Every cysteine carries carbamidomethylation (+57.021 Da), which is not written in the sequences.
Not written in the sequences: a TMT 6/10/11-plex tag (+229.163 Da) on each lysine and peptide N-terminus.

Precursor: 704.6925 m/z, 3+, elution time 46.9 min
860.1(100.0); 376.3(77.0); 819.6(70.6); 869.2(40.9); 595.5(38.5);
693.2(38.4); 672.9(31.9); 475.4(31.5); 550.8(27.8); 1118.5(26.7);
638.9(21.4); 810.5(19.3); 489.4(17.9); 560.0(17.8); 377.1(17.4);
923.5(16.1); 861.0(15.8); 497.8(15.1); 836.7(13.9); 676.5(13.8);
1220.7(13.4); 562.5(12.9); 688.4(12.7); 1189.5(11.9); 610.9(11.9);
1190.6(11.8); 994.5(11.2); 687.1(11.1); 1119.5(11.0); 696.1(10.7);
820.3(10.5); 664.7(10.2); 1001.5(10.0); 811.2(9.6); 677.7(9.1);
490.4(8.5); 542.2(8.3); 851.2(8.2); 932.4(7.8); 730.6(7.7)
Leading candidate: GISSDNESVASCNSVK
Certainty: very high
Alternatives: -
Share of listed intensity explained: 70% | Backbone bonds with an ion: 8 of 15 | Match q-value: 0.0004 | Source protein: Neuron navigator 2 (NAV2, Q8IVL1) | Residues: 1277-1292 | Measured neutral mass: 2111.056 Da | Residues the ladder does not order: G1-E7, S8-V9
Peak labels: 860.1 -> b15-H2O(2+), 376.3 -> y1, 819.6 -> b14(2+), 869.2 -> b15(2+), 595.5 -> b10(2+), 475.4 -> y2, 550.8 -> b9-H2O(2+), 1118.5 -> b9, 638.9 -> b11(2+), 810.5 -> b14-H2O(2+), 560.0 -> b9(2+), 377.1 -> y1 M+1, 923.5 -> y6, 497.8 -> y7(2+), 676.5 -> y4, 562.5 -> y3, 1189.5 -> b10, 994.5 -> y7, 1119.5 -> b9 M+1, 1001.5 -> b8-H2O, 932.4 -> b7

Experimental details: Taxon: Homo sapiens. The sample: fraction: 17. Protease for the digest: trypsin. Instrument: Orbitrap Fusion Lumos, CID. Fragment m/z values are accurate only to about 0.5.